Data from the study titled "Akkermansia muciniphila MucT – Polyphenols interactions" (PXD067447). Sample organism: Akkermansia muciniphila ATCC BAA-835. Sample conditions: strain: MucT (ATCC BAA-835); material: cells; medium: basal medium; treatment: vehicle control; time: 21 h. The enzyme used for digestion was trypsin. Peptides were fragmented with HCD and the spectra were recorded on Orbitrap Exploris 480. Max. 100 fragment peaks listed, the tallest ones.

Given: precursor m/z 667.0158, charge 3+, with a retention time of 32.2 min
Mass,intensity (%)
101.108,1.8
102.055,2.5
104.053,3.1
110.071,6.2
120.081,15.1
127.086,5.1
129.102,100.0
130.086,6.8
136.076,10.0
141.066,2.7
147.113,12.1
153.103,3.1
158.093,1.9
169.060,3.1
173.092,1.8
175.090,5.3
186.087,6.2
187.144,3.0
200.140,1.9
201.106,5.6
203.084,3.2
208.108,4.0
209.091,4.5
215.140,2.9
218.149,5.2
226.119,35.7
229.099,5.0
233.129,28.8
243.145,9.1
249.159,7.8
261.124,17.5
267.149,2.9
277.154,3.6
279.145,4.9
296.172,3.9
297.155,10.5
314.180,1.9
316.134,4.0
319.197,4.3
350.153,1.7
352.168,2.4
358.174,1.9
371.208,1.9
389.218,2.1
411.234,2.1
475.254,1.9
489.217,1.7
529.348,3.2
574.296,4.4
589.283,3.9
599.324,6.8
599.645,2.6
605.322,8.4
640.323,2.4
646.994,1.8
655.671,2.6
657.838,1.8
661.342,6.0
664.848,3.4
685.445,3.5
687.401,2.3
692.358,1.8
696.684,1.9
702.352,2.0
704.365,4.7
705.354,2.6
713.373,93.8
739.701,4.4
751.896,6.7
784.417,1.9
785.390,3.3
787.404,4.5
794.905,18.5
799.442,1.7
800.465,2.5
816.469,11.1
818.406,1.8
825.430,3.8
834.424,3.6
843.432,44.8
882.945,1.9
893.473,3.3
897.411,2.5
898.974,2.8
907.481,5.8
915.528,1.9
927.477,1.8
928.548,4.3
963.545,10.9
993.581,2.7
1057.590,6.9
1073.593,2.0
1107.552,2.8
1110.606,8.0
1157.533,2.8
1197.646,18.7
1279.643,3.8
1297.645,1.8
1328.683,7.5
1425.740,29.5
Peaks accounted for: K immonium (101.108); M immonium (104.053); F immonium (120.081); y(1)-H2O (129.102); y(1)-NH3 (130.086); Y immonium (136.076); y(1) (147.113); a(2) (158.093); b(2)-NH3 (169.060); internal TA (173.092); b(2) (186.087); internal IT-CO (187.144); y(2)-H2O (200.140); internal PM-CO (201.106); internal IT (215.140); y(2) (218.149); internal PM (229.099); internal PY-CO (233.129); internal NK (243.145); internal PY (261.124); b(3)-H2O (296.172); b(3)-NH3 (297.155); b(3) (314.180); internal PMS (316.134); y(3) (319.197); internal PYP (358.174); internal KPY (389.218); b(4) (411.234); internal PYPM (489.217); b(5) (574.296); y(10)(2+) (599.324); y(15)(3+) (605.322); prec-NH3(3+) (661.342); y(11)(2+) (664.848); y(12)-H2O(2+) (704.365); y(12)(2+) (713.373); y(13)(2+) (794.905); y(7)-NH3 (799.442); y(7) (816.469); y(14)-H2O(2+) (834.424); y(14)(2+) (843.432); y(15)-NH3(2+) (898.974); y(15)(2+) (907.481); y(8) (963.545); y(9) (1110.606); y(10) (1197.646); y(11) (1328.683); y(12) (1425.740)
Sequences that fit:
1. ANKPYPMSFFMRPITAK, high, 99%
PTMs: none | Elemental formula: C93H143N23O22S2 | Precursor mass error: +1.8 ppm | Backbone bonds with an ion: 12 of 16 | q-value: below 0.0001 | Species: Akkermansia muciniphila | Precursor neutral mass: 1998.026 Da